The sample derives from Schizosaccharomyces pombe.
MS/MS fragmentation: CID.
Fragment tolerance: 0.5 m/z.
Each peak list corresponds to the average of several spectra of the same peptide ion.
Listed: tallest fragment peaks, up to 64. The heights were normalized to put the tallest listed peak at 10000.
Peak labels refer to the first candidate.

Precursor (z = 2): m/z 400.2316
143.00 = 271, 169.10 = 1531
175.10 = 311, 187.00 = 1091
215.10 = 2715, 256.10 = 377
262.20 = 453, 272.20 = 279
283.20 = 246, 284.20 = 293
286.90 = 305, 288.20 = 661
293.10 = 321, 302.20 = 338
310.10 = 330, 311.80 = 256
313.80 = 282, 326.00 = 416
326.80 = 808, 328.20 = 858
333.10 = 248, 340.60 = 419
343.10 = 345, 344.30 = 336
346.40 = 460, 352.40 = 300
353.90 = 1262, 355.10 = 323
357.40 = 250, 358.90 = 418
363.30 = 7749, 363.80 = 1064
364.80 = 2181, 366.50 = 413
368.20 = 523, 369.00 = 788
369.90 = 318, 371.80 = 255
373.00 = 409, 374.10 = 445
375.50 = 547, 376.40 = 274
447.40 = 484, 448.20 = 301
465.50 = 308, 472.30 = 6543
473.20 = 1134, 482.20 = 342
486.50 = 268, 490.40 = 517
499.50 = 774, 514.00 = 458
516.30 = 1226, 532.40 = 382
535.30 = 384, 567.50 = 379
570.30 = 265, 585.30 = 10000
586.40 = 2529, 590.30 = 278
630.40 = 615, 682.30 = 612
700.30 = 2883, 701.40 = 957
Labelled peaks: 262.20 [y2]; 472.30 [y4]; 585.30 [y5]; 700.30 [y6]; 215.10 [b2]; 328.20 [b3]; 310.10 [b3-H2O]; 187.00 [a2]; 473.20 [y4 13C]; 586.40 [y5 13C]; 701.40 [y6 13C]
Proposed peptides:
1. VDLPLDK (98%)
PTMs: none | Calculated monoisotopic mass: 798.4487 Da | Explained intensity: 47% | Species: Schizosaccharomyces pombe